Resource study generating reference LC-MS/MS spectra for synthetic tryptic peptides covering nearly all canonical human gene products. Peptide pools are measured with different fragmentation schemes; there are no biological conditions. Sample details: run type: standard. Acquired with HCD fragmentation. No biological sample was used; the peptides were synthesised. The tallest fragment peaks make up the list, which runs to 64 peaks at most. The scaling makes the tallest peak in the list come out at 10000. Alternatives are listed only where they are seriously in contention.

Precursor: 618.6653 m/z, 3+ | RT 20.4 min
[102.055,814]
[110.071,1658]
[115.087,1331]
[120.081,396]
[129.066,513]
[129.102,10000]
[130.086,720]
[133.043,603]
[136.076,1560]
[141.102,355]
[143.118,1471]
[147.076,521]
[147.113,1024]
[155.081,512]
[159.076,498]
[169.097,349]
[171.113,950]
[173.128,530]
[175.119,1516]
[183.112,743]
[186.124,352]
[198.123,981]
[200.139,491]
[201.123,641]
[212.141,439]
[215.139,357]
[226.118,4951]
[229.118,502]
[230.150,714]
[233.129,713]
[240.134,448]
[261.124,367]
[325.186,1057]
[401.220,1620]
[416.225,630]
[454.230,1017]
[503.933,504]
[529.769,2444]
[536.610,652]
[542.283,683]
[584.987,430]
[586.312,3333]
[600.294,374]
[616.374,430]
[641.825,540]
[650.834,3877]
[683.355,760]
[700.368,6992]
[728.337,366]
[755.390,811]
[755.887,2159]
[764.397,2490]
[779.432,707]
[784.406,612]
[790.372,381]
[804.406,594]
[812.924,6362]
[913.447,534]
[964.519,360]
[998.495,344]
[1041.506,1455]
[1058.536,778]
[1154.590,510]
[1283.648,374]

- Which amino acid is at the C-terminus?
  R, arginine.

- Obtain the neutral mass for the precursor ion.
  The calculation (m/z − 1.00728) × 3 returns 1852.974 Da.

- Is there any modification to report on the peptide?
  Nope.

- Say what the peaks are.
  700.368 y14²⁺, 812.924 y16²⁺, 226.118 internal-PQ, 650.834 y13²⁺, 586.312 y12²⁺, 764.397 y15²⁺, 529.769 y11²⁺, 755.887 y15-NH3²⁺, 401.220 y8²⁺, 175.119 y1, 143.118 internal-IG-CO, 1041.506 y11-NH3, 325.186 internal-PQV, 454.230 internal-PQVE, 198.123 internal-PQ-CO, 171.113 internal-IG, 102.055 imm. E, 755.390 y15-H2O²⁺, 1058.536 y11, 683.355 y7-NH3, 230.150 b2, 779.432 b7-NH3, 542.283 y16³⁺, 201.123 internal-VE-CO, 416.225 y4, 784.406 y8-NH3, 804.406 y16-NH3²⁺, 913.447 y9-NH3, 129.066 internal-GA, 155.081 internal-GP, 229.118 internal-VE, 159.076 internal-TG, 212.141 b2-H2O, 584.987 y17³⁺

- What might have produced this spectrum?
  TKPQVEIGAETGARSGPR (0.99)